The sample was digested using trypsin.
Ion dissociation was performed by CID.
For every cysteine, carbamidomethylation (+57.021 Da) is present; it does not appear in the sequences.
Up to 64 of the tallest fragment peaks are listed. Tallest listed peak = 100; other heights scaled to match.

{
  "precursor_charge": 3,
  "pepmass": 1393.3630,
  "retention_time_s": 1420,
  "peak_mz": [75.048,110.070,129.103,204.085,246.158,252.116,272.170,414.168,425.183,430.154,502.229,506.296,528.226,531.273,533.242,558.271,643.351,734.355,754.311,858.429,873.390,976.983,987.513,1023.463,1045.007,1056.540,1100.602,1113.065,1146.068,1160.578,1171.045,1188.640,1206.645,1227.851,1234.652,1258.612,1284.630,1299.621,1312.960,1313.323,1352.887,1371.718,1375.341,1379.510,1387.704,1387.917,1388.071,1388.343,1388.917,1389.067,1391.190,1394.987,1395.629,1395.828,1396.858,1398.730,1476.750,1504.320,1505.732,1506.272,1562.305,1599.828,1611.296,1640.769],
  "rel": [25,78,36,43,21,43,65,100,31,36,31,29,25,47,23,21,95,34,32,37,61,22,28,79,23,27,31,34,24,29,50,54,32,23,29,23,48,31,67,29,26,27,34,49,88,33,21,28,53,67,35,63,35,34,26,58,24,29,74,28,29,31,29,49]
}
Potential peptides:
#1 IKYTHNEAVITQAEVEEVHQFTPFHEITGGNAIVEAR (very likely)
Theoretical neutral mass: 4177.0869 Da
Mass error: -4.7 ppm
Matched intensity: 25%
Cleavages seen: 12 of 36
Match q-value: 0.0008
Order not shown by the fragments: I1-K2, N6-A8, I10-Q12, A13-Q20, F21-T22, P23-E26, T28-E35, A36-R37
Peak labels:
ion	m/z
y2	246.158
y10	987.513
y11	1100.602
y29²⁺	1611.296
y34³⁺	1258.612
y35³⁺	1312.960
b4	506.296
b5	643.351
b9	1056.540
b12	1398.730
b20²⁺	1160.578
b22²⁺	1284.630
precursor-NH3³⁺	1387.704
immonium H	110.070